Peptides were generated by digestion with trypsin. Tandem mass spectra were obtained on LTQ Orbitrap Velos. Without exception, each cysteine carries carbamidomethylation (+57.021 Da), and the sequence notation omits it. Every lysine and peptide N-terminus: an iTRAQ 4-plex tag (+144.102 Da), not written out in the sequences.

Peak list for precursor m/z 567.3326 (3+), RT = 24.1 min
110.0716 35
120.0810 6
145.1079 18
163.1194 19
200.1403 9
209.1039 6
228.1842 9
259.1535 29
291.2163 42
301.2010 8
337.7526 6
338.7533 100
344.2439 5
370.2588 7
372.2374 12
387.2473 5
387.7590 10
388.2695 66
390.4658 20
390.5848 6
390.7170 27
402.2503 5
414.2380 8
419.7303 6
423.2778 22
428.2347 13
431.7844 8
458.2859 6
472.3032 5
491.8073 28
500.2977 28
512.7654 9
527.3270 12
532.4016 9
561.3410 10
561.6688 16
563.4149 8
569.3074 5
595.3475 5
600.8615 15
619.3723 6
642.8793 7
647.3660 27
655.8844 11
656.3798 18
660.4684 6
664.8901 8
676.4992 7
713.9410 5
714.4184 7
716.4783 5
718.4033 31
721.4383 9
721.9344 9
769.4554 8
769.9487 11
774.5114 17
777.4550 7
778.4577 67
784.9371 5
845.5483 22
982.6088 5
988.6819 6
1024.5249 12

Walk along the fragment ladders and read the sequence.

Since the precursor at m/z 567.3326 has charge 3+, its neutral mass is 1698.976 Da.

y ions read from the C-terminal end; the starting point is water plus a proton (19.018):
y1 291.2163: +272.1985 = K(+144.10)
y2 388.2695: +97.0532 = P
y3 660.4684: +272.1989 = K(+144.10)
y4 774.5114: +114.0430 = N
y5 845.5483: +71.0369 = A
y6 982.6088: +137.0605 = H
Gap between the last y ion and the whole peptide (MH+): 717.37 = a stretch of undetermined residues

b ions read from the N-terminal end; the starting point is a proton (1.007):
b1 259.1535: +258.1462 = N with the terminal +144.10
b2 372.2374: +113.0839 = L/I
b3 500.2977: +128.0603 = Q
b4 647.3660: +147.0683 = F
b5 718.4033: +71.0373 = A

It matches NIQFAHANKPK, which is 1698.989 Da by calculation. Caveat: nothing in these steps tells L from I.

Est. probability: 99%
Peak annotations:
* 110.0716 = immonium H
* 120.0810 = immonium F
* 145.1079 = tag ion
* 209.1039 = internal AH
* 259.1535 = b1
* 291.2163 = y1
* 344.2439 = a2
* 370.2588 = y2-H2O
* 372.2374 = b2
* 387.2473 = internal NK
* 387.7590 = y4++
* 388.2695 = y2
* 423.2778 = y5++
* 428.2347 = b6++
* 458.2859 = internal ANK
* 472.3032 = a3
* 491.8073 = y6++
* 500.2977 = b3
* 527.3270 = y7++
* 561.3410 = precursor-H2O+++
* 561.6688 = precursor-NH3+++
* 595.3475 = internal HANK
* 600.8615 = y8++
* 619.3723 = a4
* 647.3660 = b4
* 656.3798 = y9-NH3++
* 660.4684 = y3
* 664.8901 = y9++
* 718.4033 = b5
* 721.4383 = y10++
* 721.9344 = y10++ 13C
* 774.5114 = y4
* 845.5483 = y5
* 982.6088 = y6